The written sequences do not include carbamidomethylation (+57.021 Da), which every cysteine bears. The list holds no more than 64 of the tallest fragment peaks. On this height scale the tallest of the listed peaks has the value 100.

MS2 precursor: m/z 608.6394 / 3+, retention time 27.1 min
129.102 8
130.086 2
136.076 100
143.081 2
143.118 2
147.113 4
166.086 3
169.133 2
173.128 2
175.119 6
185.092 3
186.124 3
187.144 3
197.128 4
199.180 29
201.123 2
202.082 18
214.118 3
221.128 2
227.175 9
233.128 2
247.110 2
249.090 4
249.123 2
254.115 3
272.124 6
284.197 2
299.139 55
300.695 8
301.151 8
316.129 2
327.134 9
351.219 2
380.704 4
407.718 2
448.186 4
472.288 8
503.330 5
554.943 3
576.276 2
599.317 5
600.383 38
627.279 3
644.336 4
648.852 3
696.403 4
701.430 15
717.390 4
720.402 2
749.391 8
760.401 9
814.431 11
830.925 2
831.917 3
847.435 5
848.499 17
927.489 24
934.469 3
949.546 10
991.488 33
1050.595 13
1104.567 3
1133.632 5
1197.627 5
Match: YYSNVM(+15.99)TTFTPSLRK
Reliability: 99%
Elemental formula: C82H126N20O25S; Precursor error: +2.2 ppm; Explained intensity: 66%; Cleavages seen: 11 of 14; Protein: Flavorubredoxin (SAMN05660923_02885, A0A1H3EFA0); Taxon: Tepidimicrobium xylanilyticum; Precursor neutral mass: 1822.896 Da
Marked peaks:
129.102 8 y1-H2O
130.086 2 y1-NH3
136.076 100 imm(Y)
143.081 2 n/a
143.118 2 n/a
147.113 4 y1
166.086 3 n/a
169.133 2 n/a
173.128 2 internal SL-CO
175.119 6 n/a
185.092 3 internal PS
186.124 3 internal NV-CO
187.144 3 n/a
197.128 4 n/a
199.180 29 n/a
201.123 2 internal SL
202.082 18 internal SN
214.118 3 internal NV
221.128 2 internal TF-CO
227.175 9 n/a
233.128 2 n/a
247.110 2 internal VM(+15.99)
249.090 4 internal M(+15.99)T
249.123 2 internal TF
254.115 3 n/a
272.124 6 n/a
284.197 2 n/a
299.139 55 a2
300.695 8 y5++
301.151 8 internal SNV
316.129 2 n/a
327.134 9 b2
351.219 2 y6++
380.704 4 n/a
407.718 2 n/a
448.186 4 internal SNVM(+15.99)
472.288 8 n/a
503.330 5 y4
554.943 3 n/a
576.276 2 n/a
599.317 5 y10++
600.383 38 y5
627.279 3 b5
644.336 4 n/a
648.852 3 y11++
696.403 4 n/a
701.430 15 y6
717.390 4 y13-CH4SO++
720.402 2 n/a
749.391 8 y13++
760.401 9 n/a
814.431 11 n/a
830.925 2 y14++
831.917 3 n/a
847.435 5 n/a
848.499 17 y7
927.489 24 n/a
934.469 3 n/a
949.546 10 y8
991.488 33 n/a
1050.595 13 y9
1104.567 3 n/a
1133.632 5 y10-CH4SO
1197.627 5 y10

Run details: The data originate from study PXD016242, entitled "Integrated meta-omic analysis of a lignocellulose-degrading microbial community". Experimental condition: organism: SEM1b microbial consortium (Ruminiclostridium thermocellum, Coprothermobacter proteolyticus, Methanothermobacter thermautotrophicus and others); material: cells from culture; medium: spruce cellulose medium; time: 23 h. The peptides result from digestion with trypsin. Spectra were recorded on Q Exactive using HCD fragmentation.